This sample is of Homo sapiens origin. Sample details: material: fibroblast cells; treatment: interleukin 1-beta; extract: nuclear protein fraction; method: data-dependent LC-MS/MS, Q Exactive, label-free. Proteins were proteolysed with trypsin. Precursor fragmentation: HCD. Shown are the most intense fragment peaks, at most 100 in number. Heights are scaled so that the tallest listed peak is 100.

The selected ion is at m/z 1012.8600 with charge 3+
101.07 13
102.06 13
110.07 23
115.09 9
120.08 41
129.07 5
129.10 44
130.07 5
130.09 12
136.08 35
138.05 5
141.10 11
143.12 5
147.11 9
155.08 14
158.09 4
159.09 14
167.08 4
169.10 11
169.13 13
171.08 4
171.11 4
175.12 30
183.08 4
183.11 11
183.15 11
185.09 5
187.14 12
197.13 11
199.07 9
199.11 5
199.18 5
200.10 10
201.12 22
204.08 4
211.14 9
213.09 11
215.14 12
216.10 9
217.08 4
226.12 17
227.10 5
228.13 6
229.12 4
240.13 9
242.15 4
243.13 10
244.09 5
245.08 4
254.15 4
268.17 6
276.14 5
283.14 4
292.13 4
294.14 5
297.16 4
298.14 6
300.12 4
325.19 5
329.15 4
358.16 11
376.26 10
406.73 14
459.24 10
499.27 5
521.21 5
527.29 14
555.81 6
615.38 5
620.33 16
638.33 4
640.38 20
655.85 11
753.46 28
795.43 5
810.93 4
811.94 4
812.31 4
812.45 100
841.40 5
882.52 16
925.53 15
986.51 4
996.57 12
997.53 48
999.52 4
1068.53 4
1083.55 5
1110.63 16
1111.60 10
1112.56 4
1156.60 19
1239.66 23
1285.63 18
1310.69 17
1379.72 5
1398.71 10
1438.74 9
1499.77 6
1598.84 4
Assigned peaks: 175.12: y1, 459.24: y3, 812.45: y6, 406.73: y6 2+, 925.53: y7, 996.57: y8, 1156.60: y9, 1285.63: y10, 1398.71: y11, 1499.77: y12, 1598.84: y13, 527.29: b4, 640.38: b5, 753.46: b6, 882.52: b7, 997.53: b8, 499.27: b8 2+, 1110.63: b9, 555.81: b9 2+, 1239.66: b10, 620.33: b10 2+, 1310.69: b11, 655.85: b11 2+, 1438.74: b12, 158.09: y1-NH3, 795.43: y6-NH3, 810.93: b14-H2O 2+, 183.11: int(VT-H2O), 183.15: int(IP-CO), 187.14: int(TL-CO), 197.13: int(TL-H2O), 200.10: int(AQ), 201.12: int(VT), 211.14: int(IP), 215.14: int(TL), 217.08: int(ED-CO), 226.12: int(PQ), 228.13: int(QV), 229.12: int(DL), 242.15: int(IQ), 243.13: int(EI), 245.08: int(ED), 329.15: int(EAQ), 358.16: int(IED), 101.07: immonium Q, 102.06: immonium E, 110.07: immonium H, 120.08: immonium F
Peptide call: RIQEIIEDLEAQVTLEC(+57.02)AIPQKFHR, 90%
Modifications: carbamidomethylation on C17; Share of listed intensity explained: 65%; Bond coverage: 18 of 24; Source protein: Vigilin (HDLBP, Q00341); Protein positions: 862-886; Protein's organism: Homo sapiens; Precursor neutral mass: 3035.558 Da